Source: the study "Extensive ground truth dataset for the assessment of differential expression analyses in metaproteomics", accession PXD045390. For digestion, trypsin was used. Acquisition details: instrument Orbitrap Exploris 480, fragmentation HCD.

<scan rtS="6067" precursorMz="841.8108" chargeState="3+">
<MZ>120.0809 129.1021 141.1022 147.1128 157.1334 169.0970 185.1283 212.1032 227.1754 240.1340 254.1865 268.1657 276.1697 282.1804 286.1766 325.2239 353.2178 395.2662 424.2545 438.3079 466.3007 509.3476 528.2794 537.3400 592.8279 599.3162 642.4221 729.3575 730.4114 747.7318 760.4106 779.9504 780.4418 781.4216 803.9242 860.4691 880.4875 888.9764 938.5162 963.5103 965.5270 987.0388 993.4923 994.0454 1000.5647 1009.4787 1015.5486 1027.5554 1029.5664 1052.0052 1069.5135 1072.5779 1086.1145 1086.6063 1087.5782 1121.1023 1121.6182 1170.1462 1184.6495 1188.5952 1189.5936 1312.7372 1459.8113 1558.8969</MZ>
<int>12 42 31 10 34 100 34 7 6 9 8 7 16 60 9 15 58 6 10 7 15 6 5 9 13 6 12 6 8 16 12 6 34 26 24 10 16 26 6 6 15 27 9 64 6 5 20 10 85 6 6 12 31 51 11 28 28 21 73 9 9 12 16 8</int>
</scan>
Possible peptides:
1) LAPAIAGGNTVVFKPSEQTPLTALK	0.99
Calculated monoisotopic mass: 2522.4108 Da; Intensity explained: 67%; Backbone bonds with an ion: 12 of 24; Measured neutral mass: 2522.411 Da; Residues whose order the peaks leave open: L1-A2, G7-V11, P15-S16, E17-T19, P20-L24
Peak assignments:
120.0809 immonium F
129.1021 y1-H2O
141.1022 int(AP-CO)
147.1128 y1
157.1334 a2
169.0970 int(AP)
185.1283 b2
240.1340 int(APA)
254.1865 a3
268.1657 int(LTA-H2O)
276.1697 int(FK)
282.1804 b3
286.1766 int(LTA)
325.2239 a4
353.2178 b4
438.3079 a5
466.3007 b5
509.3476 a6
537.3400 b6
592.8279 y11++
642.4221 y6
730.4114 y13++
779.9504 y14++
965.5270 b11
994.0454 y19++
1000.5647 y9
1029.5664 y20++
1086.1145 y21++
1121.6182 y22++
1170.1462 y23++
1184.6495 y11
1312.7372 y12
1459.8113 y13
1558.8969 y14